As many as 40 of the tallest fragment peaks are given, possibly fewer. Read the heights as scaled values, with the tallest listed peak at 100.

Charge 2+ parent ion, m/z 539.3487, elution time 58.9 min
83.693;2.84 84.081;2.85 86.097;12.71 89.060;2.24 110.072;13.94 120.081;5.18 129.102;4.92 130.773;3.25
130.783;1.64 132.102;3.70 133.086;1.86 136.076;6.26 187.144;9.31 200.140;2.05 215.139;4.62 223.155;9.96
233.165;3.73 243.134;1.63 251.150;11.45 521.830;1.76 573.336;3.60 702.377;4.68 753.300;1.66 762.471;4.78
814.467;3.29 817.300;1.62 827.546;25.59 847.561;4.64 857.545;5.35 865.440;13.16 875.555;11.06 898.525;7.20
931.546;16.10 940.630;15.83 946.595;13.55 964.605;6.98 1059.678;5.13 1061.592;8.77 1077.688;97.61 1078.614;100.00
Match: HLNLRKIAL (very high, 99%)
Modifications: none; Mass error: +0.9 ppm; Share of listed intensity explained: 51%; Bond coverage: 5 of 8; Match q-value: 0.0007; Species: Homo sapiens; Residues the ladder does not order: N3-K6
Ion assignments:
ion	m/z
imm. K-NH3	84.081
imm. L/I	86.097
imm. H	110.072
y1	132.102
a2	223.155
b2	251.150
b6	762.471
y7	827.546
a7	847.561
b7-H2O	857.545
b7	875.555
y8	940.630
b8	946.595
parent	1077.688

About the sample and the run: Sample from Homo sapiens. Conditions of this sample: material: lung tumor tissue; clinical group: non-small cell lung carcinoma; extract: MHC class I immunoprecipitation (W6/32), eluted peptides. The samples were not digested with a protease. Analysis was carried out on orbitrap.